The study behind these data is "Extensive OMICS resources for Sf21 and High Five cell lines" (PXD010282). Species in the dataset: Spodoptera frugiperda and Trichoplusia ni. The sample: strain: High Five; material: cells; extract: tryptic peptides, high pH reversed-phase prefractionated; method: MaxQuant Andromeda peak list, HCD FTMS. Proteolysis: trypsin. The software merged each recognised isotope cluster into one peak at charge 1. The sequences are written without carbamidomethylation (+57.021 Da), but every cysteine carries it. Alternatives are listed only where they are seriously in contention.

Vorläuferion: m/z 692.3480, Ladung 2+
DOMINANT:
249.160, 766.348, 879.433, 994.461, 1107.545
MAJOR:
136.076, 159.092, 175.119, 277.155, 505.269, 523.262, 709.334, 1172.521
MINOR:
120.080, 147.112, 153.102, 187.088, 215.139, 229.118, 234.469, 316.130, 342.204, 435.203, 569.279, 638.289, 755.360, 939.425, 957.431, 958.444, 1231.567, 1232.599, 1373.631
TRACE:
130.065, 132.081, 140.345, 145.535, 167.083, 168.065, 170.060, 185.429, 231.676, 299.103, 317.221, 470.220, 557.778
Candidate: YLLDLGADANYR
Probability: 99%
Modified residues: none
Intensity explained: 76%
Taxon: Trichoplusia ni
Neutral mass: 1382.681 Da
Order taken from the database: Y1-L2, A9-Y11
Labelled peaks:
- immonium Y, 136.08
- y1, 175.12
- internal-LD, 229.12
- a2, 249.16
- b2, 277.16
- internal-LLD, 342.20
- y3-NH3, 435.20
- b4, 505.27
- y4, 523.26
- y5, 638.29
- y6, 709.33
- y7, 766.35
- y8, 879.43
- y9, 994.46
- y10, 1107.55